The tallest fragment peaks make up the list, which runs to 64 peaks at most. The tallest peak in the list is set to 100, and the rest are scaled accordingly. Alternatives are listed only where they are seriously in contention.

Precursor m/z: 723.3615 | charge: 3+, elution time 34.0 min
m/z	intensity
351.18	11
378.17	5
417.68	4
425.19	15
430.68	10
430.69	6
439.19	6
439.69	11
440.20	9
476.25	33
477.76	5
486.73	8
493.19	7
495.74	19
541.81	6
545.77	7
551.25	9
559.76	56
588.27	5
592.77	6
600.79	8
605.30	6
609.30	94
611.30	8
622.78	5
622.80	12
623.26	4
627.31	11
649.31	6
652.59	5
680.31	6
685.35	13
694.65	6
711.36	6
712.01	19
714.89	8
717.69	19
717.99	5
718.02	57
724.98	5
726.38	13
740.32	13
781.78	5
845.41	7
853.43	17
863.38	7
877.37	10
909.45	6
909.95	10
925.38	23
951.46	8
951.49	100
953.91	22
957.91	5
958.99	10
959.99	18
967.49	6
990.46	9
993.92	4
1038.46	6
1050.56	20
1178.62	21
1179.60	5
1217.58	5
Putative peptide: NHVQC[Carbamidomethyl]THIQVPQVSTTYR (prob. 99%)
Theoretical neutral mass: 2167.0593 Da | Intensity explained: 59% | Backbone bonds with an ion: 10 of 17 | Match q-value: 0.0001
Ion assignments: 951.49 is y8 | 609.30 is b10++ | 559.76 is b9++ | 476.25 is y8++ | 1178.62 is y10 | 1050.56 is y9 | 495.74 is b8++ | 717.69 is precursor-NH3+++ | 726.38 is y6 | 685.35 is y17+++ | 740.32 is b6 | 627.31 is y5 | 351.18 is b3 | 877.37 is b7 | 909.95 is y15++ isotope | 430.68 is b7-NH3++ | 958.99 is y16++ | 551.25 is b9-NH3++ | 990.46 is b8 | 486.73 is b8-H2O++ | 600.79 is b10-NH3++ | 714.89 is y12++ | 439.19 is b7++ | 909.45 is y15++ | 649.31 is b11-NH3++ | 1217.58 is b10

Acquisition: Species of origin: Adineta vaga. Conditions of this sample: material: whole animal soluble protein extract. Proteolysis: trypsin. Spectra from timsTOF Pro.